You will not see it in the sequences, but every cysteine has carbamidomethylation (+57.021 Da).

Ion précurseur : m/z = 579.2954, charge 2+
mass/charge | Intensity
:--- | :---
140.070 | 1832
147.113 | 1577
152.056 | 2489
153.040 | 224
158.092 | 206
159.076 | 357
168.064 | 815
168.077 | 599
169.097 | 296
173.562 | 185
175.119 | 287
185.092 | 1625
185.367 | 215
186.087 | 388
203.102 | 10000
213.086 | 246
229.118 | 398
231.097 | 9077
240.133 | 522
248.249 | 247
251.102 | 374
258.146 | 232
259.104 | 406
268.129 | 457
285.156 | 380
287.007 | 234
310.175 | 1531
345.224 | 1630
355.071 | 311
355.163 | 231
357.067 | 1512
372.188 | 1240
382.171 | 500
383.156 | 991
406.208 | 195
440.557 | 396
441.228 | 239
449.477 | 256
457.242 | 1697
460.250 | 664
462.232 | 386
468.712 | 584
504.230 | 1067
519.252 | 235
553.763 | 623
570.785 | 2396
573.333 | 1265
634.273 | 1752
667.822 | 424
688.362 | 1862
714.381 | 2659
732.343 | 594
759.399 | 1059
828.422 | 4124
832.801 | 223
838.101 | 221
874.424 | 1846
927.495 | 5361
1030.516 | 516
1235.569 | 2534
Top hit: TEVNSGLFYK
P(correct): 99%
Other contenders: none close
PTMs: none
Calculated mass: 1156.5764 Da
Precursor error: -0.2 ppm
Bond coverage: 6 of 9
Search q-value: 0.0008
Measured neutral mass: 1156.576 Da
Peak annotations: {"y1": 147.113, "a2": 203.102, "b2-18": 213.086, "EV internal": 229.118, "b2": 231.097, "SGL-18 internal": 240.133, "SGL internal": 258.146, "NSG internal": 259.104, "y2": 310.175, "NSGL internal": 372.188, "y3": 457.242, "precursor-17^2": 570.785, "y6": 714.381, "y7": 828.422, "y8": 927.495}

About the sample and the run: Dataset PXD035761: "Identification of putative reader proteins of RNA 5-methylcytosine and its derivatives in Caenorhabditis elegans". The biological material was derived from Caenorhabditis elegans. Proteolytic enzyme: trypsin. Recorded on Q Exactive. Multiply charged fragments may be listed at their singly charged m/z, since the data were charge-deconvoluted.